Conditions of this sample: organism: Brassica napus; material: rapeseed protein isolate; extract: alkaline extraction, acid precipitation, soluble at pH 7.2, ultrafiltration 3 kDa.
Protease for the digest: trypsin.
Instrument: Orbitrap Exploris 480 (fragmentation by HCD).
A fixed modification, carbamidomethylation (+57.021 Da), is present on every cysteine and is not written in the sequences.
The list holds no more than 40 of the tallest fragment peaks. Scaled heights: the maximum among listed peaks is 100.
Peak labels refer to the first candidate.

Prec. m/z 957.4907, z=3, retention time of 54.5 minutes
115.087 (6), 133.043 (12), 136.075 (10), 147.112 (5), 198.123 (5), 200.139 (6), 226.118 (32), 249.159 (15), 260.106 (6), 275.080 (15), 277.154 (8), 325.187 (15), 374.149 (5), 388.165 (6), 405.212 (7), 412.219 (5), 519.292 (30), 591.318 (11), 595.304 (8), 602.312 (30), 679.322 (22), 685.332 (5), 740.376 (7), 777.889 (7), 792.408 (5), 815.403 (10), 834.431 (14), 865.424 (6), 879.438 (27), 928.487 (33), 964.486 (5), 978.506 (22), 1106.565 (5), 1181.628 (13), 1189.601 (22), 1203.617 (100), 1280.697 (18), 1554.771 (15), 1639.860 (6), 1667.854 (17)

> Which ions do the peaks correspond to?
imm. C(cam) 133.043 | imm. Y 136.075 | y(1) 147.112 | internal-PQ-CO 198.123 | internal-PQ 226.118 | a(2) 249.159 | internal-VC 260.106 | internal-CN 275.080 | b(2) 277.154 | internal-NIP 325.187 | internal-VCN 374.149 | internal-CNI 388.165 | b(3) 405.212 | internal-PQVS 412.219 | y(4) 519.292 | b(10)++ 591.318 | y(10)++ 602.312 | y(5) 679.322 | internal-PQVSIC 685.332 | b(13)++ 777.889 | y(6) 792.408 | b(7) 815.403 | b(14)++ 834.431 | y(7) 879.438 | b(8) 928.487 | y(8) 978.506 | y(9) 1106.565 | y(10) 1203.617 | b(11) 1280.697 | b(13) 1554.771 | a(14) 1639.860 | b(14) 1667.854

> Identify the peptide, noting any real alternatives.
IYQTATHLPRVCNIPQVSICPFQK
Est. probability: 90%

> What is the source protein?
(rape) hypothetical protein (DARMORV10_C01P23300.1, A0A816R9F0, Brassica napus), residues 153 to 176; it is shared, with other genes numbering 2.